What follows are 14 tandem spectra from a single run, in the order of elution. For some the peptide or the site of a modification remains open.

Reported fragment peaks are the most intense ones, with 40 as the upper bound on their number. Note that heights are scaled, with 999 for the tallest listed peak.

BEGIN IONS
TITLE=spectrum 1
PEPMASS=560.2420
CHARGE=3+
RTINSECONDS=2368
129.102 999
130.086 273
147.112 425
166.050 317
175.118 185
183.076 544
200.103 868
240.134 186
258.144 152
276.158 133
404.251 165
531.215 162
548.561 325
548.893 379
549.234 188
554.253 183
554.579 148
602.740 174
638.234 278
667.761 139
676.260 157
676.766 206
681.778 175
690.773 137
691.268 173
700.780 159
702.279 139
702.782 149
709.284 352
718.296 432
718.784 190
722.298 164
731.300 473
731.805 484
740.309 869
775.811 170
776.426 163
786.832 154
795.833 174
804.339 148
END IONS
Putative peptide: AQVEETTSEFDKEK and a calcium ion in place of two protons (+37.947 Da), position not fixed by the fragments - 40%
Marked peaks:
129.102  y(1)-H2O
130.086  y(1)-NH3
147.112  y(1)
183.076  b(2)-NH3
200.103  b(2)
258.144  y(2)-H2O
276.158  y(2)
404.251  y(3)
681.778  y(11)-H2O^2
690.773  y(11)^2
691.268  y(11)^2 13C
702.279  b(12)^2
702.782  b(12)^2 13C
731.300  y(12)-H2O^2
731.805  y(12)-NH3^2
740.309  y(12)^2
795.833  y(13)-NH3^2
804.339  y(13)^2

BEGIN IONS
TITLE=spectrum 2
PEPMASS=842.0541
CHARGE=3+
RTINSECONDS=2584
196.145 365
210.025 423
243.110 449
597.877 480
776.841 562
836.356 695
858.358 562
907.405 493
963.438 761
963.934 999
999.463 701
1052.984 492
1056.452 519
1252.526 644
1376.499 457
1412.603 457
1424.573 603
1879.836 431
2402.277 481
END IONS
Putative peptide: AVNQDAPIYKGN(+0.98)GGGSSAGSEEAESK - 85%
Bond coverage: 8 of 25
Marked peaks:
243.110  int NQ
776.841  y(17)^2
836.356  y(8)
858.358  y(18)^2
907.405  y(9)
963.438  y(20)^2
963.934  y(20)^2 13C
1056.452  y(22)^2
1252.526  y(14)
1424.573  y(16)

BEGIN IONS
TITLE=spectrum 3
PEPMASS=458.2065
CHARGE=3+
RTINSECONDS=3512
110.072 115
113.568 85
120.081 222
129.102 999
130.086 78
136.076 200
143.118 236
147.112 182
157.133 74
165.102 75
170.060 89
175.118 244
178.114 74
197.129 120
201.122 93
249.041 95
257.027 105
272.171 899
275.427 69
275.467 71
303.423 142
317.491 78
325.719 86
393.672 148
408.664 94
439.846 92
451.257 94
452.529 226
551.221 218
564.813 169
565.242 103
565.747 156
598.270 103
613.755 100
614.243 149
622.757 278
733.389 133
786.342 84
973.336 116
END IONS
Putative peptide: KDVVDEVYDPR + a calcium ion in place of two protons (+37.947 Da) (site open) - 90%
Marked peaks:
136.076  immonium Y
175.118  y(1)
272.171  y(2)
408.664  y(6)^2
452.529  prec-NH3^3
551.221  b(9)^2
565.242  y(9)^2
613.755  y(10)-H2O^2
614.243  y(10)-NH3^2
622.757  y(10)^2

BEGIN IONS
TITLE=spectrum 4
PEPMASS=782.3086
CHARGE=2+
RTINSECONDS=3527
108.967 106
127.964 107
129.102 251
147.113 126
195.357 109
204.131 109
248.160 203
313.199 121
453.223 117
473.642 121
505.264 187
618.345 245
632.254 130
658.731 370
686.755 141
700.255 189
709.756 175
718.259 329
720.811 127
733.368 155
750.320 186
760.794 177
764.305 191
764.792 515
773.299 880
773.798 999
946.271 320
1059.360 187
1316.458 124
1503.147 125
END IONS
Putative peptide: NGEFSEEDIEQTK and a calcium ion in place of two protons (+37.947 Da), position not fixed by the fragments - 40%
Marked peaks:
129.102  y(1)-H2O
147.113  y(1)
248.160  y(2)
505.264  y(4)
618.345  y(5)
733.368  y(6)
773.299  prec-H2O^2
773.798  prec-NH3^2
946.271  b(8)
1059.360  b(9)
1316.458  b(11)

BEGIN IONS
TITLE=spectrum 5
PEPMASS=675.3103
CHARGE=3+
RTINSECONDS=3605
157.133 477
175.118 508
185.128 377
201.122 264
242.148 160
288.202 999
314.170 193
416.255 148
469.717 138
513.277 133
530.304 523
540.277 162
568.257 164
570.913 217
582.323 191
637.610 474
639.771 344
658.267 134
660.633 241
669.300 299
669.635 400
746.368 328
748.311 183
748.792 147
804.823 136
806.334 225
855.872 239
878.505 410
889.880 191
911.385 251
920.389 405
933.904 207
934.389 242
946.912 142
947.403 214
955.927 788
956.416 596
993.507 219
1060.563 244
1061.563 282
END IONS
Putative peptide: IAEVAYHVNQDTDNIGAR and a calcium ion in place of two protons (+37.947 Da), position not fixed by the fragments - 90%
Marked peaks:
157.133  a(2)
175.118  y(1)
185.128  b(2)
242.148  int IGA
314.170  b(3)
416.255  y(4)
513.277  y(5)-NH3
530.304  y(5)
570.913  y(15)^3
637.610  y(17)^3
639.771  b(11)^2
669.300  prec-H2O^3
669.635  prec-NH3^3
746.368  y(7)
804.823  b(14)^2
806.334  y(14)^2
855.872  y(15)^2
889.880  b(16)^2
911.385  y(16)-H2O^2
920.389  y(16)^2
946.912  y(17)-H2O^2
947.403  y(17)-NH3^2
955.927  y(17)^2

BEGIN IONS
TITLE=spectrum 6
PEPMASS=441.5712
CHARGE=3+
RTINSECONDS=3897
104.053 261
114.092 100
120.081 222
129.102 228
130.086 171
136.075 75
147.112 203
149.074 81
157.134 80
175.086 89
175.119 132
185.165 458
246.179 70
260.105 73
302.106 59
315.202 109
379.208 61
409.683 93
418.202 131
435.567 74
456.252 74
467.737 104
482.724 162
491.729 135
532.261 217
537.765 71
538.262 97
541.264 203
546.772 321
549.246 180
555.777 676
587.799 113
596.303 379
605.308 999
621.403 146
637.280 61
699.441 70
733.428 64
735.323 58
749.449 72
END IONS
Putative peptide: LVGRIEEVIEK with a calcium ion in place of two protons (+37.947 Da) (unlocalised) - 90%
Marked peaks:
129.102  y(1)-H2O
130.086  y(1)-NH3
147.112  y(1)
185.165  a(2)
418.202  b(7)^2
435.567  prec-H2O^3
456.252  int GRIE
467.737  b(8)^2
546.772  y(9)-H2O^2
555.777  y(9)^2
596.303  y(10)-H2O^2
605.308  y(10)^2
637.280  y(5)-H2O

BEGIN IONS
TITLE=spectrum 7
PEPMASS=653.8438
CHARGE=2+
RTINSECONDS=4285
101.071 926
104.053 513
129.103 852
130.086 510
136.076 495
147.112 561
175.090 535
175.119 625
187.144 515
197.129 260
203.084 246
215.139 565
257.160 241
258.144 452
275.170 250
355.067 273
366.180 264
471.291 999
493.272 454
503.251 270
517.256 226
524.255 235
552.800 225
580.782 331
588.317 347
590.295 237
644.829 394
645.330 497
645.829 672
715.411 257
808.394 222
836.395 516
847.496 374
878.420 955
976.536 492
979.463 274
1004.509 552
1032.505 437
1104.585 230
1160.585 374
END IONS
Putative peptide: MAQELQIPVQK with a sodium ion in place of a proton (+21.982 Da); the site is not settled - 90%
Marked peaks:
101.071  immonium Q
104.053  immonium M
129.103  y(1)-H2O
130.086  y(1)-NH3
147.112  y(1)
175.090  a(2)
197.129  int PV
203.084  b(2)
257.160  y(2)-H2O
258.144  y(2)-NH3
275.170  y(2)
471.291  y(4)
552.800  y(9)^2
588.317  y(10)^2
644.829  prec-H2O^2
645.330  prec-NH3^2
645.829  prec-NH3^2 13C
808.394  a(7)
836.395  b(7)
976.536  y(8)
1004.509  a(9)
1032.505  b(9)
1104.585  y(9)
1160.585  b(10)

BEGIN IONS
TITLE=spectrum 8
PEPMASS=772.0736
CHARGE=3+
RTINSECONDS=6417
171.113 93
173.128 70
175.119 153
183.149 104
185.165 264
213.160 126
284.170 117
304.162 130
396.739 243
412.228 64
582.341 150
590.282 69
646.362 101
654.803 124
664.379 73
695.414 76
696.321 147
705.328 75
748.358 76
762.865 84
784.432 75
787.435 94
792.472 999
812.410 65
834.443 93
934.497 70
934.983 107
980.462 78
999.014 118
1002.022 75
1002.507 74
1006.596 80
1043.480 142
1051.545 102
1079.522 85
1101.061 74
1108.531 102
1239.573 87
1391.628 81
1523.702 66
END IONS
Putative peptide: no confident match

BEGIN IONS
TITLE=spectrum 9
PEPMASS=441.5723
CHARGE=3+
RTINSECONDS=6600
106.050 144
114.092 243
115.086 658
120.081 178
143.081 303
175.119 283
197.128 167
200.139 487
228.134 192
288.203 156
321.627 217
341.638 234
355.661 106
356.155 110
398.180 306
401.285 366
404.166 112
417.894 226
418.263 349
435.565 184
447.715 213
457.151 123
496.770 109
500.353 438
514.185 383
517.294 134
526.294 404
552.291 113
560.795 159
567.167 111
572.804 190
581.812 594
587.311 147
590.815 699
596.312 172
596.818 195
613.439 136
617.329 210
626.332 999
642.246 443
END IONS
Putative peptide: AAESEALIVLLR with a calcium ion in place of two protons (+37.947 Da); the site is not settled - 90%
Marked peaks:
115.086  a(2)
143.081  b(2)
175.119  y(1)
288.203  y(2)
401.285  y(3)
417.894  y(11)^3
435.565  prec-H2O^3
500.353  y(4)
517.294  y(9)-H2O^2
526.294  y(9)^2
581.812  y(10)-H2O^2
590.815  y(10)^2
613.439  y(5)
617.329  y(11)-H2O^2
626.332  y(11)^2

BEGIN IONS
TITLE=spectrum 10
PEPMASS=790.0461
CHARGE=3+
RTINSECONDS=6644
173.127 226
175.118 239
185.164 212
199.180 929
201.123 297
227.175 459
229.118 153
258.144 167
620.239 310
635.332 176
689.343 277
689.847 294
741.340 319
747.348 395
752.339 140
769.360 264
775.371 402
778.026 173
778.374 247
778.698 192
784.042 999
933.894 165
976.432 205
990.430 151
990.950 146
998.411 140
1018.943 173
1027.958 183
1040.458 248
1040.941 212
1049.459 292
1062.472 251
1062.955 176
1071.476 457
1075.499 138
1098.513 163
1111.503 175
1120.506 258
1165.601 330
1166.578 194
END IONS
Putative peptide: LLSSDERESITYEFTGLLEK plus a calcium ion in place of two protons (+37.947 Da), site not determined - 40%
Marked peaks:
199.180  a(2)
227.175  b(2)
258.144  y(2)-H2O
784.042  prec-H2O^3
933.894  b(16)^2
990.430  b(17)^2
1018.943  y(17)-H2O^2
1027.958  y(17)^2
1062.472  y(18)-H2O^2
1062.955  y(18)-NH3^2
1071.476  y(18)^2
1111.503  b(19)^2

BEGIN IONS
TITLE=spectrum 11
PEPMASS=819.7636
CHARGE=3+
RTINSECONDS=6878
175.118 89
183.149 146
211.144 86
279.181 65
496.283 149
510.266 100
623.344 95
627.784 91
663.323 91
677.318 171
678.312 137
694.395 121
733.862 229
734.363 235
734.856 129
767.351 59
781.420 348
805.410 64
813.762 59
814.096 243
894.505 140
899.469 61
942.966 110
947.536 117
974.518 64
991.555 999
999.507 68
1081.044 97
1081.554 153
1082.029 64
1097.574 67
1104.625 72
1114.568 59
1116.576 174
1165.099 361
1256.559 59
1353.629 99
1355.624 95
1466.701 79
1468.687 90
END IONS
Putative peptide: KPAYLSWEEAGVLPLSALTAYR + a sodium ion in place of a proton (+21.982 Da) (site open) - 90%
Marked peaks:
175.118  y(1)
183.149  int LP-CO
211.144  int LP
279.181  b(3)-H2O
496.283  y(9)^2
510.266  y(4)
623.344  y(5)
627.784  b(11)^2
677.318  b(12)^2
694.395  y(6)
733.862  b(13)^2
734.363  b(13)^2 13C
781.420  y(7)
813.762  prec-H2O^3
814.096  prec-NH3^3
894.505  y(8)
899.469  y(16)^2
942.966  y(17)^2
974.518  b(18)^2
991.555  y(9)
999.507  y(18)^2
1081.044  y(19)^2
1081.554  y(19)^2 13C
1104.625  y(10)
1116.576  y(20)^2
1165.099  y(21)^2
1353.629  b(12)
1466.701  b(13)

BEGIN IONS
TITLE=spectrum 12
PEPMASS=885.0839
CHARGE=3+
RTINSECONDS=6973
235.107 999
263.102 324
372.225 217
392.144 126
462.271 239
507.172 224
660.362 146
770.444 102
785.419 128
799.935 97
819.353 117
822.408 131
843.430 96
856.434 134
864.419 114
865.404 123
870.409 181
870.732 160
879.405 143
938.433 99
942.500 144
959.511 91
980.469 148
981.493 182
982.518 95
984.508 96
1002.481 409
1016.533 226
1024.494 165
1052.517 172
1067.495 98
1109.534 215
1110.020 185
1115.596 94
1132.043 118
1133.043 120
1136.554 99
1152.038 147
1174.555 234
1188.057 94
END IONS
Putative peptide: DFEDVFEKYDVIVGPTTPTPAFK, carrying a calcium ion in place of two protons (+37.947 Da) at an undetermined site - 40%
Marked peaks:
235.107  a(2)
263.102  b(2)
392.144  b(3)
462.271  y(4)
507.172  b(4)
660.362  y(6)
819.353  b(13)^2
822.408  y(15)^2
879.405  prec-NH3^3
942.500  y(9)-NH3
959.511  y(9)
1016.533  y(10)
1024.494  y(18)^2
1115.596  y(11)

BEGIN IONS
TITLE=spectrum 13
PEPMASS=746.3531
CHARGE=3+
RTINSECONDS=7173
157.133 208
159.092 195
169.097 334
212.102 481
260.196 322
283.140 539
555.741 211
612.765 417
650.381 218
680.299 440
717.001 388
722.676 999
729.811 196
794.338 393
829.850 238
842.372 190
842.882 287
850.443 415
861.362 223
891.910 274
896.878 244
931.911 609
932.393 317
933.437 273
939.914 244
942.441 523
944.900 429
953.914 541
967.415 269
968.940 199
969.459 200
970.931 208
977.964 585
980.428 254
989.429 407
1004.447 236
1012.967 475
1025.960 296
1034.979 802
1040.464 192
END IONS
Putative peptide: APNATVLEFENYAEAFTALK with a calcium ion in place of two protons (+37.947 Da) (unlocalised) - 40%
Marked peaks:
169.097  b(2)
260.196  y(2)
283.140  b(3)
650.381  y(6)
722.676  y(19)^3
842.372  y(14)^2
891.910  y(15)^2
933.437  y(16)-H2O^2
942.441  y(16)^2
968.940  y(17)-H2O^2
969.459  y(17)-NH3^2
977.964  y(17)^2
1025.960  y(18)-H2O^2
1034.979  y(18)^2

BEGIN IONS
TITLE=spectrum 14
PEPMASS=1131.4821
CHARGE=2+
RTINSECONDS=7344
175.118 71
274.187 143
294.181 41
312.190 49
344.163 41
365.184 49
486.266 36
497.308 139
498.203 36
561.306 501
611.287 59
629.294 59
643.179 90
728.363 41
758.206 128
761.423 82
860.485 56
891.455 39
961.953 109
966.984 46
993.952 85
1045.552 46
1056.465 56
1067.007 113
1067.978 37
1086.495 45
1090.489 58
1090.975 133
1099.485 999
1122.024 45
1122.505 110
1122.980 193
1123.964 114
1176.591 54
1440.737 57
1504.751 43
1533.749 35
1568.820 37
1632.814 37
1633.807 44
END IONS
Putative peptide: C(+57.02)DMVDDEELLELVEM(+15.99)EVR and a sodium ion in place of a proton (+21.982 Da), position not fixed by the fragments - 40%
Marked peaks:
175.118  y(1)
274.187  y(2)
486.266  y(4)-CH4SO
643.179  b(5)
758.206  b(6)
891.455  y(7)
961.953  y(16)-CH4SO^2
993.952  y(16)^2
1099.485  prec-CH4SO^2
1504.751  y(12)

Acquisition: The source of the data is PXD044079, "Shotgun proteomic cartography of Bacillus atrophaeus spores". This sample is of Bacillus atrophaeus ATCC 9372 origin. Experimental condition: strain: ATCC 9372; material: spores; extract: SDS-PAGE single band, trypsin digest. Proteolysis was carried out with trypsin. The spectra were recorded on Q Exactive HF.